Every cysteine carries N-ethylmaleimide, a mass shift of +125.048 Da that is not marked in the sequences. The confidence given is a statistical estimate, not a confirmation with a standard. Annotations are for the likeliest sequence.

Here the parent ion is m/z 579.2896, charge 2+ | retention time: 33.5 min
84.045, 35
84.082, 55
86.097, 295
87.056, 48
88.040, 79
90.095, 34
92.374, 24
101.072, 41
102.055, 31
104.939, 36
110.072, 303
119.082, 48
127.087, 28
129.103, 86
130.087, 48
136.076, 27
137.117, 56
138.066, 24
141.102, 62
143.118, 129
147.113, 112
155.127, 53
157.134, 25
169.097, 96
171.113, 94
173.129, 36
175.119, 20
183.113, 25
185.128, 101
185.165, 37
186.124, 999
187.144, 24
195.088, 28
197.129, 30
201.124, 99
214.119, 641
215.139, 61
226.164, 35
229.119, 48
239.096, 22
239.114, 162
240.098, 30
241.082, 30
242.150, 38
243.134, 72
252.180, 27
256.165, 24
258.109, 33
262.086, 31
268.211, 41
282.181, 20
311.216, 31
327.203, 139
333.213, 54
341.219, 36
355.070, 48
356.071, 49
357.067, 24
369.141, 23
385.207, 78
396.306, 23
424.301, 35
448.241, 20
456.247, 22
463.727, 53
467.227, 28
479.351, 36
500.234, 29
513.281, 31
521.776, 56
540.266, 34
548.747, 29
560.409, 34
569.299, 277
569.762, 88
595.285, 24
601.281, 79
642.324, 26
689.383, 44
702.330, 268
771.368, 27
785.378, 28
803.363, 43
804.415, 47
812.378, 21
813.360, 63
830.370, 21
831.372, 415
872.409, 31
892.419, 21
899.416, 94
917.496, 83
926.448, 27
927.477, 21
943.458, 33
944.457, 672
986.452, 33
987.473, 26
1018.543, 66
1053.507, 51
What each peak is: y1 at 185.13 | y3 at 385.21 | y4 at 500.23 | y5 at 601.28 | y6 at 702.33 | y7 at 831.37 | y8 at 944.46 | b2 at 214.12 | b3 at 327.20 | b4 at 456.25 | y7-H2O at 813.36 | y8-H2O at 926.45 | y8-H2O^2 at 463.73 | b5-NH3 at 540.27 | a1 at 87.06 | a2 at 186.12 | IE-CO internal at 215.14 | IE internal at 243.13 | imm E-H2O at 84.05 | imm L/I at 86.10 | imm D at 88.04 | imm E at 102.06
Proposed sequence: NVIETTDAER(+10)
P(correct): 0.99
Formula: C40[13C]6H78N10[15N]4O20
Precursor mass error: +4.1 ppm
Share of listed intensity explained: 52%
Bond coverage: 7 of 9
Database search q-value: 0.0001
From protein: Phosphoacetylglucosamine mutase (nst, Q9VTZ4)
Protein positions: 462-471
Taxon: Drosophila melanogaster
Neutral mass: 1156.565 Da

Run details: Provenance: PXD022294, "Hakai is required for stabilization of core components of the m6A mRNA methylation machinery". Sample from Drosophila melanogaster. Conditions of this sample: strain: S2R+; material: cells; silac mix: Hakai knockdown (heavy) vs lacZ control knockdown (light), forward. Digestion protease: trypsin. Instrument: Q Exactive Plus; fragmentation: HCD.